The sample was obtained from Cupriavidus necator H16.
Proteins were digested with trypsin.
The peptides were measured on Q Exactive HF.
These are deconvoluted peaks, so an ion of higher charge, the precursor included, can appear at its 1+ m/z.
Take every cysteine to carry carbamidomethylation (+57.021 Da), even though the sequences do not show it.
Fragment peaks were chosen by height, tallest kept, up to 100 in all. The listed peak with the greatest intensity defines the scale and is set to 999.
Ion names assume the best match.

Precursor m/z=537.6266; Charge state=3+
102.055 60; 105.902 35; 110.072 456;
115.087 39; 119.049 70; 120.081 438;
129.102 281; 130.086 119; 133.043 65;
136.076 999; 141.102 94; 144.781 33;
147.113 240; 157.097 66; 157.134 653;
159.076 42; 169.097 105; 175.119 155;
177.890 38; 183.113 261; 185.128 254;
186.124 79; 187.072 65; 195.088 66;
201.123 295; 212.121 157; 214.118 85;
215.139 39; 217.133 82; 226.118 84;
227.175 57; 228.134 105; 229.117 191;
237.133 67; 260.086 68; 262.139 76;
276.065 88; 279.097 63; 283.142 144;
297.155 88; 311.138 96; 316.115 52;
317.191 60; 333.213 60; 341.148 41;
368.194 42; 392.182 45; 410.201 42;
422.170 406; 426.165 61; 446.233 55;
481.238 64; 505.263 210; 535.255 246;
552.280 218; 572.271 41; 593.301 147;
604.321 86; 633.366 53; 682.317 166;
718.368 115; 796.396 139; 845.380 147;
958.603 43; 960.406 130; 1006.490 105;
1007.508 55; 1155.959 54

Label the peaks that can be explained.
175.119 [y1 +R]; 317.191 [y3 +AA]; 446.233 [y4 +E]; 593.301 [y5 +F]; 297.155 [y5^2]; 1006.490 [y9]; 185.128 [b2 +AL]; 157.134 [a2]; 102.055 [Imm-E]; 110.072 [Imm-H]; 120.081 [Imm-F]

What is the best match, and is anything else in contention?
- ALLAVHGNEIFEAAR (confidence 99%)

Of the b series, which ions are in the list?
b2.

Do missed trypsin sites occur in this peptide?
No missed cleavages.